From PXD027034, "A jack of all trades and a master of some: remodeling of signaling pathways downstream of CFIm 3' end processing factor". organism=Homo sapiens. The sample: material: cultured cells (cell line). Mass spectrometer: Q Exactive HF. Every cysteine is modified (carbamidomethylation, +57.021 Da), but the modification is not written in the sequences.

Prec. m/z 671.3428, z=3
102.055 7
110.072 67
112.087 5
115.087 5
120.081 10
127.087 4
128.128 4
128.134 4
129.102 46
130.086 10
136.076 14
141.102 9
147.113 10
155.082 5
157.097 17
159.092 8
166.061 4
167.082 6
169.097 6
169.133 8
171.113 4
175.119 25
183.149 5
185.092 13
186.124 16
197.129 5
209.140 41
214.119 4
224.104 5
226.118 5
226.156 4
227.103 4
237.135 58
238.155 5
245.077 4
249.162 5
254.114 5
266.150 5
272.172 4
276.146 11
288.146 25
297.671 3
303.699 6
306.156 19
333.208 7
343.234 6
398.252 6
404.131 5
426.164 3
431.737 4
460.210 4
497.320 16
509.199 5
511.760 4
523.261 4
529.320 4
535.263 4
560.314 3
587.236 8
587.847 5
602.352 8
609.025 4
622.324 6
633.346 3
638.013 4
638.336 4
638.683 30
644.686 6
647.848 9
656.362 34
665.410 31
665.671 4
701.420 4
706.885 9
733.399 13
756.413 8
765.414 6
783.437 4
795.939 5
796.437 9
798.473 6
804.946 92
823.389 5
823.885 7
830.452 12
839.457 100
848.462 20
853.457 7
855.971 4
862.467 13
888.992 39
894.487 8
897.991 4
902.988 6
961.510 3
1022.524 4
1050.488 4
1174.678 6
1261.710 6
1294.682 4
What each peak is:
mz,ion
839.457,y15-H3PO4²⁺
804.946,y14²⁺
110.072,imm(H)
237.135,b2
209.140,a2
888.992,y16-H3PO4²⁺
656.362,y11²⁺
638.683,p-H3PO4³⁺
175.119,y1
306.156,b3-H3PO4
136.076,imm(Y)
733.399,y6
796.437,y14-NH3²⁺
647.848,y11-NH3²⁺
706.885,y12²⁺
169.133,internal PV-CO
756.413,y13²⁺
102.055,imm(E)
112.087,imm(R-NH3)
197.129,internal PV
795.939,y14-H2O²⁺
404.131,b3
1294.682,y11-NH3
665.671,p-NH3³⁺
523.261,y4
961.510,y8
Interpretation: HVS(ph)PVTPPREVPIYANR [99%]
Modifications: phosphorylation on S3; Elemental formula: C87H139N26O27P; Monoisotopic mass: 2011.0041 Da; Share of listed intensity explained: 53%; From protein: Disintegrin and metalloproteinase domain-containing protein 9 (ADAM9, Q13443); Location: 756-772; Observed mass: 2011.007 Da; Order taken from the database: H1-V2, P7-R9, E10-V11, P12-I13, Y14-N16